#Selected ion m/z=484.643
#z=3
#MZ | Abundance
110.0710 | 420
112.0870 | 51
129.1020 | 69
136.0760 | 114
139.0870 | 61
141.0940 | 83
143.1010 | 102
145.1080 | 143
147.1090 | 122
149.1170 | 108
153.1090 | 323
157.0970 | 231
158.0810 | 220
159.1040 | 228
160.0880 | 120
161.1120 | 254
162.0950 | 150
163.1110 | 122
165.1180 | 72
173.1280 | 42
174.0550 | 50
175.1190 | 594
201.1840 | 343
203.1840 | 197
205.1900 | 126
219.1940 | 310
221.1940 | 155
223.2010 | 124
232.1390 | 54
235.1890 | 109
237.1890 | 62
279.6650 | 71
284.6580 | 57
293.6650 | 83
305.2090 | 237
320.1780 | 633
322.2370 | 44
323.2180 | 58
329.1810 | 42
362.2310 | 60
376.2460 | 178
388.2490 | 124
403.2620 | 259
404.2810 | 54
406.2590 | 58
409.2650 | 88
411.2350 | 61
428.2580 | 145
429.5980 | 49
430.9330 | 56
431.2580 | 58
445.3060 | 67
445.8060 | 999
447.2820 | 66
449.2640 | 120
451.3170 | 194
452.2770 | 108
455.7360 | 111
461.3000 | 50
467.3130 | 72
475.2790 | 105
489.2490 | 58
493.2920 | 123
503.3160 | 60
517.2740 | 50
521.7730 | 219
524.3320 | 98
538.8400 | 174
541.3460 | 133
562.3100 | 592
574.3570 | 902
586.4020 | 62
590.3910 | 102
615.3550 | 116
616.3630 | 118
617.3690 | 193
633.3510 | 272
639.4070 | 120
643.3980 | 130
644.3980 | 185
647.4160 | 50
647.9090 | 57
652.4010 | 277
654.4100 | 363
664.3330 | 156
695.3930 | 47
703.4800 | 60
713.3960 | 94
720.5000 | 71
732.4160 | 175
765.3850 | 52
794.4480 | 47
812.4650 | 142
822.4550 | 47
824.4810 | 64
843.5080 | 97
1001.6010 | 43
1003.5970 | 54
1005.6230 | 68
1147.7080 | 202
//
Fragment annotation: 112.0870 immonium R-17 | 175.1190 y1 | 305.2090 cleaved tag | 376.2460 b1 | 445.8060 y5^2 | 447.2820 b2 | 503.3160 y6^2 | 538.8400 y7^2 | 562.3100 b3 | 590.3910 y2-17 | 633.3510 b4 | 639.4070 b7^2 | 703.4800 y3-17 | 720.5000 y3 | 732.4160 b5 | 1005.6230 y6
Leading candidate: [+304.2054]-AADAVLK[+304.2054]R, 99%
Modifications: an iTRAQ 8-plex tag on the N-terminus and an iTRAQ 8-plex tag on K7; Elemental formula: C50[13C]14H114N18[15N]2O17; Calculated monoisotopic mass: 1450.9081 Da; Protein's organism: Phaeodactylum tricornutum; Measured neutral mass: 1450.907 Da

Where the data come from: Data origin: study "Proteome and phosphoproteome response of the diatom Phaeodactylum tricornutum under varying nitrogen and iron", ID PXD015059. Biological source: Phaeodactylum tricornutum. The sample: material: cells. The protease used was trypsin. The instrument in this experiment was LTQ Orbitrap Velos.